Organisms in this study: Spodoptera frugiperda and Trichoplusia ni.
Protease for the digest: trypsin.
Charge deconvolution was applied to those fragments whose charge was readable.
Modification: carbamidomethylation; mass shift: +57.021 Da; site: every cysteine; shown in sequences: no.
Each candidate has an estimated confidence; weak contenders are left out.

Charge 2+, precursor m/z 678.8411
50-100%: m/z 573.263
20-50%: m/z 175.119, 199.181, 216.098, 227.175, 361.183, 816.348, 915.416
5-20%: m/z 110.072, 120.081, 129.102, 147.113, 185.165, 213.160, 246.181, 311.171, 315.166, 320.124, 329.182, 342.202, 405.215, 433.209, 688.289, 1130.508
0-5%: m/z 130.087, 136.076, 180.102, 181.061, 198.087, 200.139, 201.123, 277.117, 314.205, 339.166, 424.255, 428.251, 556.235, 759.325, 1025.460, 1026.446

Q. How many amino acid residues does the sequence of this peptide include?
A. The peptide has 13 residues.

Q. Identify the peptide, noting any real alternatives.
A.
1) ILSQVGADPDADR [very high]

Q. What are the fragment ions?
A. y1 = 175.119 | y3 = 361.183 | y5 = 573.263 | y6 = 688.289 | y7 = 759.325 | y8 = 816.348 | y9 = 915.416 | y11 = 1130.508 | b2 = 227.175 | b3 = 314.205 | y5-17 = 556.235 | y10-18 = 1025.460 | y10-17 = 1026.446 | b4-18 = 424.255 | a2 = 199.181 | internal SQ-18 = 198.087 | internal LS = 201.123 | internal SQ = 216.098 | internal LSQ-18 = 311.171 | internal SQV = 315.166 | internal LSQ = 329.182 | internal LSQV = 428.251